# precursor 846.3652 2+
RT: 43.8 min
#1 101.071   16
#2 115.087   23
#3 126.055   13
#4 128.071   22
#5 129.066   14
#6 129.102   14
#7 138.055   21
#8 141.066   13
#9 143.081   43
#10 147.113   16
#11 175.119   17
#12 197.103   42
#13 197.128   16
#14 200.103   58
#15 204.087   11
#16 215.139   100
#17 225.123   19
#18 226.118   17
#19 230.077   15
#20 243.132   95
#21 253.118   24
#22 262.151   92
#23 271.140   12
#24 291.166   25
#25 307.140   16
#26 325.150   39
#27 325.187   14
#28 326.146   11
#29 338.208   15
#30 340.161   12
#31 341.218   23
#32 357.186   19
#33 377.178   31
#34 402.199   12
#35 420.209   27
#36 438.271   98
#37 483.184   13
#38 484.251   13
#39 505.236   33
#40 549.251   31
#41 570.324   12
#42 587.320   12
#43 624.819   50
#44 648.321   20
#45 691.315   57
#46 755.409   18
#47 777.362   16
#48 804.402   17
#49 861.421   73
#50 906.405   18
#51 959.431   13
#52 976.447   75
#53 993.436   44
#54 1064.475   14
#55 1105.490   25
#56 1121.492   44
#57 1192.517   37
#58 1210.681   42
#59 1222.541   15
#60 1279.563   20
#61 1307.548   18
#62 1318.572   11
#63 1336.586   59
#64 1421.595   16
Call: AAGANDSEN(deam)GIWQDSR 99%
Mods: deamidation on N9; Chemical formula: C68H102N22O29; Precursor error: -1.5 ppm; Matched intensity: 35%; Bonds covered: 14 of 15; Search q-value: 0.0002; Protein match: LD23562p (EG:8D8.4, Q8MR29); Neutral mass: 1690.716 Da
Annotated peaks:
101.071	imm. Q
115.087	a2
143.081	b2
175.119	y1
200.103	b3
262.151	y2
271.140	b4
377.178	y3
483.184	b6-NH3
505.236	y4
691.315	y5
804.402	y6
861.421	y7
976.447	y8
1105.490	y9
1192.517	y10
1307.548	y11
1421.595	y12

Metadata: Sample species: Drosophila melanogaster. Cleaved with trypsin. Instrument = Q Exactive; fragmentation = HCD.